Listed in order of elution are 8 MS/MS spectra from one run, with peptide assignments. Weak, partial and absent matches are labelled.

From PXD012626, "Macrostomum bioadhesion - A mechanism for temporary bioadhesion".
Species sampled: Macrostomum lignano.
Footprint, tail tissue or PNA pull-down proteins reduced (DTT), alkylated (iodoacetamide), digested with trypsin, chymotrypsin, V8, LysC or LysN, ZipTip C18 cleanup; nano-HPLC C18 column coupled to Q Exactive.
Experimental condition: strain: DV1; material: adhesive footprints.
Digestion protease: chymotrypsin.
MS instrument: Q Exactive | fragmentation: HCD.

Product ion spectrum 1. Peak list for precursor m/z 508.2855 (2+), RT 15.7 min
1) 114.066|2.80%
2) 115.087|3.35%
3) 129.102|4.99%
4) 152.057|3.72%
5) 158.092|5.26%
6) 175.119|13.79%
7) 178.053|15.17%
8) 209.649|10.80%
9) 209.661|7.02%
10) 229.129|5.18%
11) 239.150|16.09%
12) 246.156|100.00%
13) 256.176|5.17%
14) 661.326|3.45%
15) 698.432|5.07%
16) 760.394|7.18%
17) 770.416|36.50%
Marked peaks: 175.119 y1 +R; 246.156 y2 +A; 661.326 y6; 760.394 y7 +V; 256.176 b2 +VR; 770.416 b7; 158.092 y1-NH3; 229.129 y2-NH3; 239.150 b2-NH3
First choice: VRVTAQDAR (99%)
PTMs: none
Molecular formula: C41H74N16O14

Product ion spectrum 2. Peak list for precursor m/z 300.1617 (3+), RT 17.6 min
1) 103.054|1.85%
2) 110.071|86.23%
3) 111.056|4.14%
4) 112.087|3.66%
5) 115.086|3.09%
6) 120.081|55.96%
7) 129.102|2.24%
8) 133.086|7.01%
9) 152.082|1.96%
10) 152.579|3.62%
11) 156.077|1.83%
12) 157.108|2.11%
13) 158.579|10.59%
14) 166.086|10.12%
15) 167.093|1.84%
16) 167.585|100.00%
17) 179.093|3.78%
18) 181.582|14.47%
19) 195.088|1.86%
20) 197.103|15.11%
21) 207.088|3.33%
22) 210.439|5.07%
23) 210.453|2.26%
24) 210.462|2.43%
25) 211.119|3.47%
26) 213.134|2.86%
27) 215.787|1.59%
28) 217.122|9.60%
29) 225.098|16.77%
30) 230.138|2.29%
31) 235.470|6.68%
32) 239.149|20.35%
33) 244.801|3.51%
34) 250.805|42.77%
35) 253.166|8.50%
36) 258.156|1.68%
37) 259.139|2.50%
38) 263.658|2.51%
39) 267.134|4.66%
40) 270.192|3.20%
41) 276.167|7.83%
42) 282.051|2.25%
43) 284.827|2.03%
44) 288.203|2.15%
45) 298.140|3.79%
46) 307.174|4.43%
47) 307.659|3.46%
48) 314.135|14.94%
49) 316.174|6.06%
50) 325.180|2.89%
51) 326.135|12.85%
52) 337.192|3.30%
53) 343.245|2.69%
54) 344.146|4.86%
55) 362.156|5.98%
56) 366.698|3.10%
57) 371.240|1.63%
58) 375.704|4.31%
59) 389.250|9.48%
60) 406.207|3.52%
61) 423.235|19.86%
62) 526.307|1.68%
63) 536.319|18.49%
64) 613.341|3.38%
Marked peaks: 166.086 y1 +F; 267.134 y2 +T; 423.235 y3 +R; 536.319 y4 +I; 337.192 y5(2+) +H; 225.098 b2 +HS; 362.156 b3 +H; 181.582 b3(2+); 316.174 b5(2+) +IR; 366.698 b6(2+) +T; 406.207 y3-NH3; 207.088 b2-H2O; 344.146 b3-H2O; 307.659 b5-NH3(2+); 197.103 a2; 258.156 internal RT; 270.192 internal IR; 371.240 internal IRT; 110.071 Imm-H; 112.087 Imm-R-NH3; 120.081 Imm-F
First choice: HSHIRTF via the M+1 peak (99%)
PTMs: none
Molecular formula: C40H60N14O10

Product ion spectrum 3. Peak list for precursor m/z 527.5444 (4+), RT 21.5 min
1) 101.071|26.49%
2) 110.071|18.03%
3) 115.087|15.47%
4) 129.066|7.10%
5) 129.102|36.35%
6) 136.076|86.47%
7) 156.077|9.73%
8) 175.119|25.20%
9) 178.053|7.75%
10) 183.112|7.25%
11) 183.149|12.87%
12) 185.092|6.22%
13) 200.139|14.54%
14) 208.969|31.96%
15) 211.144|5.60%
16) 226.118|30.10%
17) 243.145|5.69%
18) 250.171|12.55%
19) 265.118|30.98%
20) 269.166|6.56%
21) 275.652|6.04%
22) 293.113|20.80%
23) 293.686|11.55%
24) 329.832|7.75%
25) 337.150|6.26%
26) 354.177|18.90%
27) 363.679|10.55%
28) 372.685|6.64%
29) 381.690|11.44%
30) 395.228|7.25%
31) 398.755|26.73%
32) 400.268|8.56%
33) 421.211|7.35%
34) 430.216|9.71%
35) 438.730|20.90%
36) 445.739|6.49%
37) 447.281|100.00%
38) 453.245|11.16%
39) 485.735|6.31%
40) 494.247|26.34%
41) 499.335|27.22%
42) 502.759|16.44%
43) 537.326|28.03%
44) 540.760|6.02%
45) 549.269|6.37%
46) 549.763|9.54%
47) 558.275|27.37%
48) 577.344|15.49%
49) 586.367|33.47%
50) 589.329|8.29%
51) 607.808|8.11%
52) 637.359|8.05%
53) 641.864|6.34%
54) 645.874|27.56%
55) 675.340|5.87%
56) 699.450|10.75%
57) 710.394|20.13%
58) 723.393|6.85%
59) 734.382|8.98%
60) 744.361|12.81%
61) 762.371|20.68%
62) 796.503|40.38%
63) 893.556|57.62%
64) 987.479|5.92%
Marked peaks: 175.119 y1 +R; 499.335 y4 +PVK; 250.171 y4(2+); 586.367 y5 +S; 293.686 y5(2+); 699.450 y6 +I; 796.503 y7 +P; 398.755 y7(2+); 893.556 y8 +P; 447.281 y8(2+); 675.340 b6; 762.371 b7 +S; 381.690 b7(2+); 430.216 b8(2+) +P; 987.479 b9 +Q; 494.247 b9(2+); 329.832 b9(3+); 558.275 b10(2+) +Q; 607.808 b11(2+) +V; 744.361 b7-H2O; 372.685 b7-H2O(2+); 421.211 b8-H2O(2+); 485.735 b9-NH3(2+); 549.269 b10-H2O(2+); 549.763 b10-NH3(2+); 734.382 a7; 183.149 internal PI-CO; 185.092 internal SP; 211.144 internal PI; 226.118 internal PQ; 354.177 internal PQQ; 395.228 internal PPIS; 453.245 internal PQQV; 101.071 Imm-Q
First choice: RKESSSSPQQVPPISPVKR (99%)
PTMs: none
Molecular formula: C90H155N29O29

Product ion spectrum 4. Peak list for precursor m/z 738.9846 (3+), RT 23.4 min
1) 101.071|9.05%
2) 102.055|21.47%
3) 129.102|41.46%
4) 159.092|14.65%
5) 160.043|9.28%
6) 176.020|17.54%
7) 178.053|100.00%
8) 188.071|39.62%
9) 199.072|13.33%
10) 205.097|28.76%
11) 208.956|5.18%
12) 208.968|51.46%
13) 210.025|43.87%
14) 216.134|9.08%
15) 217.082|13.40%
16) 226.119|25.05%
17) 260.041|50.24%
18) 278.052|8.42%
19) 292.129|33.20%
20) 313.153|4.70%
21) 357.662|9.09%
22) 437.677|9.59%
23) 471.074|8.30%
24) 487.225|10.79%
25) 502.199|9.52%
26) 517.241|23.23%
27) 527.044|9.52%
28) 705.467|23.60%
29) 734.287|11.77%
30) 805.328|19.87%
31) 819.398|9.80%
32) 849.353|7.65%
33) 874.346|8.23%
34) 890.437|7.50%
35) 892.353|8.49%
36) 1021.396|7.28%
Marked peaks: 205.097 y1 +W; 292.129 y2 +S; 517.241 y4 +PQ; 819.398 y7 +SKS; 890.437 y8 +A; 487.225 b5; 734.287 b7 +SC(+57.02); 805.328 b8 +A; 892.353 b9 +S; 1021.396 b10 +E; 849.353 b17(2+); 874.346 b9-H2O; 437.677 b9-H2O(2+); 502.199 b10-H2O(2+); 313.153 internal SPQ; 101.071 Imm-Q; 102.055 Imm-E; 159.092 Imm-W
First choice: RTGGDSC(+57.02)ASEESSASKSPQSW via the M+1 peak (99%)
PTMs: carbamidomethylation on C7
Molecular formula: C87H136N28O38S

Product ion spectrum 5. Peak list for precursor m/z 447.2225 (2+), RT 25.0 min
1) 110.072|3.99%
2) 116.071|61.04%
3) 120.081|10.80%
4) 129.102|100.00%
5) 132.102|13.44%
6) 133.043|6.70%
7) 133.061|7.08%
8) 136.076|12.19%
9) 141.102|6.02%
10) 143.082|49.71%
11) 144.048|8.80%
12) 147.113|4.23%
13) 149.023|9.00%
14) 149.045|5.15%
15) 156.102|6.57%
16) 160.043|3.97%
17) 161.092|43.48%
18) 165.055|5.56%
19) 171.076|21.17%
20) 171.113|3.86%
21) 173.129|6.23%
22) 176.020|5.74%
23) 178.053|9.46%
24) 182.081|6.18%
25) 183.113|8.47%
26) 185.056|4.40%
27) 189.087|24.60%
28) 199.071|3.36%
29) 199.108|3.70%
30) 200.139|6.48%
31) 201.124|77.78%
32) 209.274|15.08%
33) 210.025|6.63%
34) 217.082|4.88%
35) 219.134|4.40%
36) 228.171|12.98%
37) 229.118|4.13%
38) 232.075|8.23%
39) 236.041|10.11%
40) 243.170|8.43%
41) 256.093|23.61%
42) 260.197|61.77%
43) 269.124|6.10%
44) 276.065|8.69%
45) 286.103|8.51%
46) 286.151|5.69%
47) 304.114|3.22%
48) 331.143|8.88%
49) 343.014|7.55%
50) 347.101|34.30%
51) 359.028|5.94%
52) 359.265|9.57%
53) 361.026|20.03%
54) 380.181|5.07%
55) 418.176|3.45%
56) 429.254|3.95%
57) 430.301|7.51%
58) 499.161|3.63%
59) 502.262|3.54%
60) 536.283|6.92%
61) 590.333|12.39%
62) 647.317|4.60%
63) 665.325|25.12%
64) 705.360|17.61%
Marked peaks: 132.102 y1 +L; 260.197 y2 +K; 359.265 y3 +V; 430.301 y4 +A; 590.333 y5 +C(+57.02); 705.360 y6 +D; 189.087 b2 +ST; 304.114 b3 +D; 243.170 y2-NH3; 171.076 b2-H2O; 286.103 b3-H2O; 161.092 a2; 331.143 internal C(+57.02)AV; 347.101 internal DC(+57.02)A; 133.043 Imm-C(cam)
First choice: STDC(+57.02)AVKL (99%)
PTMs: carbamidomethylation on C4
Molecular formula: C36H64N10O14S

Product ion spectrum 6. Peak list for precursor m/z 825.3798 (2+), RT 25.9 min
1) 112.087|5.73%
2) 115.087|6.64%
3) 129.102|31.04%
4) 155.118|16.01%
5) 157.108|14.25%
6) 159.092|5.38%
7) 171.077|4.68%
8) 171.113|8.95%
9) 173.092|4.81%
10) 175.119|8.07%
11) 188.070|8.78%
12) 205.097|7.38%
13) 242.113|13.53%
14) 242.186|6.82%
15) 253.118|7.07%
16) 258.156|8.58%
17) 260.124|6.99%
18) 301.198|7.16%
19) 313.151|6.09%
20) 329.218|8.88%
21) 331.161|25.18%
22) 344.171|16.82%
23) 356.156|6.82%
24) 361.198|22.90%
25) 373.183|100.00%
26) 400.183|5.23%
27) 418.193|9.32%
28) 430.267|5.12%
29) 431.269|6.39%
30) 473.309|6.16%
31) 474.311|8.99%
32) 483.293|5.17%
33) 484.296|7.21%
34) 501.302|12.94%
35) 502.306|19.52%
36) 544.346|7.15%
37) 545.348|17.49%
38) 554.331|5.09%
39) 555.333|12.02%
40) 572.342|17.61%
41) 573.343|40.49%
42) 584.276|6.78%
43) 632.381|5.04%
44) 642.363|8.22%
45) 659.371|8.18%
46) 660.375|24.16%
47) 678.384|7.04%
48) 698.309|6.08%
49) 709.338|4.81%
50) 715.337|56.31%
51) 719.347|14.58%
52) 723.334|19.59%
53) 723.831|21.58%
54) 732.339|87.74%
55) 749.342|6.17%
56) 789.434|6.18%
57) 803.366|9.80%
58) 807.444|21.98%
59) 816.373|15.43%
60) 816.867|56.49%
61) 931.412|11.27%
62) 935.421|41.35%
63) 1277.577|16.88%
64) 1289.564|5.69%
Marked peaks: 205.097 y1 +W; 361.198 y2 +R; 719.347 y6; 935.421 y8 +SE; 1277.577 y12; 258.156 b2 +RT; 373.183 b3 +D; 715.337 b7; 931.412 b9 +SE; 1289.564 b13; 723.334 b14(2+) +R; 344.171 y2-NH3; 356.156 b3-NH3; 698.309 b7-NH3; 816.373 parent-H2O(2+); 816.867 parent-NH3(2+); 171.113 internal AV; 112.087 Imm-R-NH3; 159.092 Imm-W; 723.831 b14(2+) M+1
First choice: RTDGAVDSETGAERW (90%)
PTMs: none
Molecular formula: C67H104N22O27

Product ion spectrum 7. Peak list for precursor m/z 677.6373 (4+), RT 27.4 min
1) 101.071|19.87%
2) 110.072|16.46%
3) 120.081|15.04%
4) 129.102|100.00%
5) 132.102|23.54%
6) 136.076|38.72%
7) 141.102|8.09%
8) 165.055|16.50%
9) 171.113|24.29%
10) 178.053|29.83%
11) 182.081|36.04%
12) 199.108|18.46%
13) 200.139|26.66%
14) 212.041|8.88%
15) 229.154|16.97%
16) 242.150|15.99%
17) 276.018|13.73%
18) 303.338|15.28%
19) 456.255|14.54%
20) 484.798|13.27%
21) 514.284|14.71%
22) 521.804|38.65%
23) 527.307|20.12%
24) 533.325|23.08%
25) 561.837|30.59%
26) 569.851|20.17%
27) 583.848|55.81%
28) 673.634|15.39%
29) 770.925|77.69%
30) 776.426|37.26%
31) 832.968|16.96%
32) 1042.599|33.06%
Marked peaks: 132.102 y1 +L; 1042.599 y10; 521.804 y10(2+); 770.925 y16(2+); 514.284 y16(3+); 199.108 b2 +TP; 527.307 b9(2+); 583.848 b10(2+) +L; 776.426 b15(2+); 832.968 b16(2+) +L; 242.150 y2-H2O; 171.113 a2; 101.071 Imm-Q
First choice: TPKERKEALLPSGSGLPVKRGGSTQL via the M+1 peak (60%); another sequence or form (40%)

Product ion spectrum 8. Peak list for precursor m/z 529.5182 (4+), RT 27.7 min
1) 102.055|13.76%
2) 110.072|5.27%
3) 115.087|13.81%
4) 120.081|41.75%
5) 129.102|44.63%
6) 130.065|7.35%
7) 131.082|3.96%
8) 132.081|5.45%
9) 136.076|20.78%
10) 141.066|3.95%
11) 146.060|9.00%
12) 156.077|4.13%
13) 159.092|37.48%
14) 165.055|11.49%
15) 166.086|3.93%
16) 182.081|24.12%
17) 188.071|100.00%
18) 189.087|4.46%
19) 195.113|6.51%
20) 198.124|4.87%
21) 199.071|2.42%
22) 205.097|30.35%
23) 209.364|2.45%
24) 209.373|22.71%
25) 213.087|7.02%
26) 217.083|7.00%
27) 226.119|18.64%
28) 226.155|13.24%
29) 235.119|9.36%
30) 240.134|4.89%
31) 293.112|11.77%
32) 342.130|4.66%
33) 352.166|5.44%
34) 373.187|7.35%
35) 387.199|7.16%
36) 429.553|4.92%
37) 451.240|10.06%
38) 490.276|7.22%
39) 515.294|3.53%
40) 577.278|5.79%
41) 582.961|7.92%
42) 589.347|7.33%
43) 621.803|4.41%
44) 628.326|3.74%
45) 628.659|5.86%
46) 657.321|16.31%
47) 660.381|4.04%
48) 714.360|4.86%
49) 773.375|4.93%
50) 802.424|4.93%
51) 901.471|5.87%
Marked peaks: 205.097 y1 +W; 352.166 y2 +F; 577.278 y4 +PQ; 802.424 y6 +PK; 387.199 b3 +RTE; 515.294 b4 +K; 773.375 b6 +EE; 901.471 b7 +K; 451.240 b7(2+); 621.803 b10(2+) +PDE; 657.321 b11(2+) +A; 342.130 internal PDE; 373.187 internal PQF; 102.055 Imm-E; 120.081 Imm-F; 159.092 Imm-W
First choice: RTEKEEKPDEAPKPQFW (99%)
PTMs: none
Molecular formula: C95H143N25O30